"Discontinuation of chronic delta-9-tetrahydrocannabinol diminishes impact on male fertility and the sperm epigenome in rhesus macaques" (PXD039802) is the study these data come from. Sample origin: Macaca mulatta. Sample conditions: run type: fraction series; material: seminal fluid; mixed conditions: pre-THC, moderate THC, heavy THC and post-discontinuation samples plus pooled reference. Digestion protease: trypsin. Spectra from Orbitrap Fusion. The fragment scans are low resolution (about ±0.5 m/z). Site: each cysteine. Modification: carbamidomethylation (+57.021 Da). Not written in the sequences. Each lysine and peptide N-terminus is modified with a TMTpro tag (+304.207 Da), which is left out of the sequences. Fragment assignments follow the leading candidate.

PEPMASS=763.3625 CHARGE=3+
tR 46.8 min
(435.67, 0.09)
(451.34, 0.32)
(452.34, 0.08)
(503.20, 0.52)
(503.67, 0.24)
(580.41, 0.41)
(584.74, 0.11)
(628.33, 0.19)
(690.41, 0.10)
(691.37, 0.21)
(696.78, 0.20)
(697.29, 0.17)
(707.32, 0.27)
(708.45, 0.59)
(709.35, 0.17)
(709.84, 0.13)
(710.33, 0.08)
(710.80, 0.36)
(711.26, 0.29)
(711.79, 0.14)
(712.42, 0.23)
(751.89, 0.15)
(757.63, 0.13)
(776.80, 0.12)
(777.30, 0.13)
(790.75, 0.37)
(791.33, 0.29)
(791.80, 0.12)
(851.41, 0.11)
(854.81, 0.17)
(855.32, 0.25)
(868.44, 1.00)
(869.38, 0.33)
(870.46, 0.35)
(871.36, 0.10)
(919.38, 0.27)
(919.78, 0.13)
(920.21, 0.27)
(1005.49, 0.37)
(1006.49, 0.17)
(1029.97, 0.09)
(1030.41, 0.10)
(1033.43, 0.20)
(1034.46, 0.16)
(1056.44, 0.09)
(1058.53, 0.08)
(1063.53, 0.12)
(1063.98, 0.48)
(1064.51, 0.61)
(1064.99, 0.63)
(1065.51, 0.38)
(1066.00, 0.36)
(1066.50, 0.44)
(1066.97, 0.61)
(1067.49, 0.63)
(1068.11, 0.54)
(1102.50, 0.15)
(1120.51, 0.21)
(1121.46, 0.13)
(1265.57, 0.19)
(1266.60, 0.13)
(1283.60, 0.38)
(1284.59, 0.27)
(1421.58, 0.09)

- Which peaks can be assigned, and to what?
  451.34: y1+ +K, 580.41: y2+ +E, 708.45: y3+ +Q, 868.44: y4+ +C, 1005.49: y5+ +H, 584.74: y6++ +Y, 628.33: y7++ +S, 709.84: y8++ +Y, 707.32: b4+, 870.46: b5+ +Y, 1033.43: b6+ +Y, 1120.51: b7+ +S, 1283.60: b8+ +Y, 710.80: b9++ +H, 790.75: b10++ +C, 854.81: b11++ +Q, 919.38: b12++ +E, 691.37: y3-NH3+, 851.41: y4-NH3+, 1102.50: b7-H2O+, 1265.57: b8-H2O+, 690.41: y3-H2O+ or b4-NH3+, 757.63: p-H2O+++, 452.34: y1+ 13C, 709.35: y3+ 13C, 869.38: y4+ 13C, 871.36: b5+ 13C, 1006.49: y5+ 13C, 1034.46: b6+ 13C, 1121.46: b7+ 13C, 1266.60: b8-H2O+ 13C, 1284.59: b8+ 13C

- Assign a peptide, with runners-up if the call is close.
  1) GCGQYYSYHCQEK	99%

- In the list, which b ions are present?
  b4, b5, b6, b7, b8, b9, b10, b11 and b12.

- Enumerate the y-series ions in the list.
  y1, y2, y3, y4, y5, y6, y7 and y8.

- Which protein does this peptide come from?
  Casein kinase II subunit beta (CSNK2B, F7BB46), residues 175 to 187 (other genes whose proteins hold it: 1).